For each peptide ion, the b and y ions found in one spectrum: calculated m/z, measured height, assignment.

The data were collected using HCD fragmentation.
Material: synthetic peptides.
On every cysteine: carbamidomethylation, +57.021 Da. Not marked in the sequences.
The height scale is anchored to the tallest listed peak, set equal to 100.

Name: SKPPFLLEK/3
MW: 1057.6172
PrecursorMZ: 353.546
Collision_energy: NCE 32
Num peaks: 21
147.113 100 y1
157.097 9 b3²⁺
205.624 5 b4²⁺
216.134 27 b2
251.665 5 y4²⁺
276.155 57 y2
279.158 10 b5²⁺
313.187 14 b3
373.726 2 y6²⁺
389.239 84 y3
392.242 7 b7²⁺
410.240 20 b4
422.252 20 y7²⁺
486.300 2 y8²⁺
502.324 76 y4
557.308 71 b5
649.392 10 y5
670.392 15 b6
746.445 10 y6
843.497 2 y7
912.519 3 b8

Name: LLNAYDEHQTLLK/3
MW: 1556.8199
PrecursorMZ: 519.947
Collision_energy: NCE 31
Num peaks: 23
147.113 100 y1
187.144 8 y3²⁺
227.175 57 b2
237.668 1 y4²⁺
260.197 46 y2
341.218 17 b3
370.227 7 y6²⁺
373.281 9 y3
434.748 6 y7²⁺
474.329 35 y4
492.261 29 y8²⁺
573.793 54 y9²⁺
602.387 25 y5
609.312 43 y10²⁺
666.333 77 y11²⁺
722.875 21 y12²⁺
739.446 25 y6
868.489 23 y7
983.516 47 y8
1146.579 34 y9
1185.553 14 b10
1217.616 15 y10
1298.638 2 b11

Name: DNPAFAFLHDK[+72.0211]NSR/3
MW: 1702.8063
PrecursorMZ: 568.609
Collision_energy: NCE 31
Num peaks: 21
175.119 74 y1
230.077 58 b2
262.151 17 y2
376.194 25 y3
398.167 21 b4
414.702 32 y6²⁺
471.244 36 y7²⁺
544.778 23 y8²⁺
576.310 36 y4
580.296 54 y9²⁺
653.831 100 y10²⁺
689.349 96 y11²⁺
691.337 45 y5
737.875 45 y12²⁺
763.341 18 b7
828.396 89 y6
876.425 8 b8
941.480 27 y7
1088.548 9 y8
1159.585 13 y9
1306.654 3 y10

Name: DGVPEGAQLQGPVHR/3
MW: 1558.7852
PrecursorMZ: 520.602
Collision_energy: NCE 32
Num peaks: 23
156.593 1 y2²⁺
173.056 17 b2
175.119 21 y1
254.653 6 y4²⁺
272.124 14 b3
283.164 8 y5²⁺
312.178 11 y2
347.193 2 y6²⁺
403.735 2 y7²⁺
411.246 4 y3
467.764 1 y8²⁺
508.299 14 y4
531.794 12 y10²⁺
565.320 51 y5
596.315 14 y11²⁺
644.841 100 y12²⁺
693.379 22 y6
694.376 6 y13²⁺
806.463 13 y7
934.522 9 y8
1005.559 3 y9
1062.580 11 y10
1191.623 5 y11

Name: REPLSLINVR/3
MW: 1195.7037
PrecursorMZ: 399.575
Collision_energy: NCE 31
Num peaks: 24
175.119 17 y1
192.106 3 b3²⁺
194.619 1 y3²⁺
248.648 1 b4²⁺
251.161 5 y4²⁺
274.187 10 y2
286.151 27 b2
292.164 6 b5²⁺
307.703 2 y5²⁺
348.706 1 b6²⁺
351.219 1 y6²⁺
383.204 27 b3
388.230 87 y3
405.248 1 b7²⁺
456.287 1 y8²⁺
496.288 31 b4
501.314 100 y4
583.320 49 b5
614.398 25 y5
696.404 43 b6
701.430 26 y6
809.488 1 b7
814.515 1 y7
923.531 1 b8

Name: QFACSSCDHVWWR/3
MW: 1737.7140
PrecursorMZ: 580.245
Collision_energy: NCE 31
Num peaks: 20
175.119 78 y1
276.134 27 b2
347.171 22 b3
361.198 31 y2
392.206 19 y5²⁺
449.720 2 y6²⁺
529.735 26 y7²⁺
547.278 100 y3
573.251 45 y8²⁺
616.767 83 y9²⁺
646.346 60 y4
696.782 41 y10²⁺
732.301 41 y11²⁺
783.405 28 y5
805.835 21 y12²⁺
898.432 30 y6
1058.463 20 y7
1145.495 5 y8
1232.527 13 y9
1392.557 1 y10

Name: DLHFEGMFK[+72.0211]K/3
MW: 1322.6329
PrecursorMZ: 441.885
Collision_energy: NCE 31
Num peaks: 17
147.113 41 y1
229.118 26 b2
247.652 15 y3²⁺
257.126 8 b4²⁺
321.648 3 b5²⁺
341.683 4 y5²⁺
347.229 57 y2
366.177 49 b3
494.297 100 y3
513.246 8 b4
589.271 1 b9²⁺
625.338 7 y4
642.288 9 b5
682.359 18 y5
699.310 39 b6
830.350 9 b7
958.470 1 y7

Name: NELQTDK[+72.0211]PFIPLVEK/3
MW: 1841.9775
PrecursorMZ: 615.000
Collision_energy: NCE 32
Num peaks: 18
147.113 13 y1
244.093 20 b2
276.155 9 y2
293.184 1 y5²⁺
357.177 21 b3
375.224 11 y3
451.217 1 b7²⁺
471.787 3 y8²⁺
485.235 7 b4
488.308 4 y4
585.361 100 y5
586.283 1 b5
698.445 14 y6
701.310 9 b6
845.513 14 y7
901.426 6 b7
942.566 34 y8
1257.709 2 y10

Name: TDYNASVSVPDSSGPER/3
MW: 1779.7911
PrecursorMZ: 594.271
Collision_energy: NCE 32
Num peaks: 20
175.119 25 y1
217.082 8 b2
304.162 4 y2
380.145 3 b3
401.214 3 y3
422.693 57 y8²⁺
458.236 8 y4
494.188 9 b4
545.268 7 y5
565.225 12 b5
632.300 49 y6
652.257 6 b6
701.334 2 y14²⁺
747.327 23 y7
751.326 1 b7
838.358 1 b8
844.380 100 y8
937.426 1 b9
943.448 6 y9
1030.480 4 y10